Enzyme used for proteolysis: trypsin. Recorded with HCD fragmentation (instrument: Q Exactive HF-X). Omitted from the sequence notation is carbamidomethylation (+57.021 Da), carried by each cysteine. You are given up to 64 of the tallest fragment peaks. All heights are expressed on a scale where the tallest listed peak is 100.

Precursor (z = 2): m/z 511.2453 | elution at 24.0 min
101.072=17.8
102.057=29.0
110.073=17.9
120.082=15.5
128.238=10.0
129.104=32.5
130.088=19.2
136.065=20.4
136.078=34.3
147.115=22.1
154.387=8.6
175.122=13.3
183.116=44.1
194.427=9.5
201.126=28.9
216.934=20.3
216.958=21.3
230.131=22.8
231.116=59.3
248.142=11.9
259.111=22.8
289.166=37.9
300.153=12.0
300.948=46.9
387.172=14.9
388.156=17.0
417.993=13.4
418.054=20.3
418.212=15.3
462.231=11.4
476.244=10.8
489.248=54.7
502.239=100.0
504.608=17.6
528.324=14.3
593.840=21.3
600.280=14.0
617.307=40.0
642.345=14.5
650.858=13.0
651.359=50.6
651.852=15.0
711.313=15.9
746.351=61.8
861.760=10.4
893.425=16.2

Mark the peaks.
175.122 (y1), 289.166 (y2), 418.212 (y3), 489.248 (y4), 617.307 (y5), 746.351 (y6), 893.425 (y7), 600.280 (y5-NH3), 300.153 (y5-H2O++), 259.111 (b2-NH3), 387.172 (b3-H2O), 388.156 (b3-NH3), 101.072 (a1), 248.142 (a2), 502.239 (precursor-H2O++), 102.057 (imm E), 120.082 (imm F)

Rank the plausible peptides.
#1 QFEQAENR (confidence 99%)

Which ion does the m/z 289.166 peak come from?
The m/z 289.166 peak is y2, meaning the last 2 residues (NR), charge 1+.

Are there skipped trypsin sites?
It has none.